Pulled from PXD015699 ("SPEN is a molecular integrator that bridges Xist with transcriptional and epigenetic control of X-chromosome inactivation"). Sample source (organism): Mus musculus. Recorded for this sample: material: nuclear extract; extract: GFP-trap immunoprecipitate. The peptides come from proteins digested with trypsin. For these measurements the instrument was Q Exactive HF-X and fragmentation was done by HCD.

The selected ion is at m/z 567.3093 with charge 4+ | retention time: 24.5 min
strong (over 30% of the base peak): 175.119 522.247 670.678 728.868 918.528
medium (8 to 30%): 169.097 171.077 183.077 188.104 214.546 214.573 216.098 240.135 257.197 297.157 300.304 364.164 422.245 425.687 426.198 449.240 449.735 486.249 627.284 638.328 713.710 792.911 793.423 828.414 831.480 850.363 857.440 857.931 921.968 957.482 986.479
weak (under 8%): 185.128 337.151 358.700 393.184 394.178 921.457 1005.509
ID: KKPAQEKPSQWDTSRGPVAR (highly likely)
Monoisotopic mass: 2265.1978 Da
Mass error: +4.5 ppm
Backbone bonds with an ion: 8 of 19
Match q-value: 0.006
Protein: Predicted gene 4779 (Gm4779, A0A1B0GR91)
Position in protein: 356-375
Measured neutral mass: 2265.208 Da
Residues whose order the peaks leave open: P8-D12, T13-A19
Fragment assignments: 175.119 -> y1; 257.197 -> b2; 297.157 -> int(PAQ); 422.245 -> y8^2; 426.198 -> int(PAQE); 486.249 -> y13^3; 638.328 -> y17^3; 670.678 -> y18^3; 728.868 -> y13^2; 792.911 -> y14^2; 857.440 -> y15^2; 921.457 -> y16^2; 1005.509 -> y18^2